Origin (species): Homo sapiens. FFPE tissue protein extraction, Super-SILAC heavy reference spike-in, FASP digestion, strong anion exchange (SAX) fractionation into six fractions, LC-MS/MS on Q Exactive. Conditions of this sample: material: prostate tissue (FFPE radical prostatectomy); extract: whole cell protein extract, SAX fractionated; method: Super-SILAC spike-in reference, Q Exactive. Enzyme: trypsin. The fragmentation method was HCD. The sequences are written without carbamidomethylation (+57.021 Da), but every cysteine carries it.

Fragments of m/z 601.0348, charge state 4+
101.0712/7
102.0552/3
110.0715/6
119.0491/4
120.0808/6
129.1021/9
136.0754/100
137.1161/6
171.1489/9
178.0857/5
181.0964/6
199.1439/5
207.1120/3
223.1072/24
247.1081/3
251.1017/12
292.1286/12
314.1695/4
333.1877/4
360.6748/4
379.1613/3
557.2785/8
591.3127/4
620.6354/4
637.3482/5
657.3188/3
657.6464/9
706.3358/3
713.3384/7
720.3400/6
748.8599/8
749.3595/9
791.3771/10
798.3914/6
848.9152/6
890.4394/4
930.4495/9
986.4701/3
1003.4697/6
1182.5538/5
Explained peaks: 101.0712: Imm-Q | 102.0552: Imm-E | 110.0715: Imm-H | 136.0754: Imm-Y | 223.1072: a2+ | 251.1017: b2+ | 292.1286: internal YQ | 333.1877: y3+ | 360.6748: y6++ | 379.1613: internal SYQ | 557.2785: y5+ | 620.6354: y16+++ | 713.3384: y12++ | 720.3400: y6+ | 748.8599: y13++ | 749.3595: y13++ iso1 | 791.3771: y7+ | 798.3914: y14++ | 848.9152: y15++ | 890.4394: y8+ | 930.4495: y16++ | 1182.5538: y10+
Leading candidate: YSYQYTVAN[Deamidated]KEYVAYSHTGR
Confidence: very high
Modified residues: deamidation on N9
Molecular formula: C109H153N27O35
Calculated monoisotopic mass: 2400.1022 Da
Mass error: +3.3 ppm
Intensity explained: 73%
Bonds covered: 12 of 19
From protein: Endoplasmic reticulum-Golgi intermediate compartment protein 1 (ERGIC1, Q969X5)
Location: 205-224
Protein's organism: Homo sapiens
Neutral mass: 2400.110 Da
Stretches of unproven order: Y1-S2, Y3-Q4, N9-K10, E11-Y12, S16-H17, T18-R20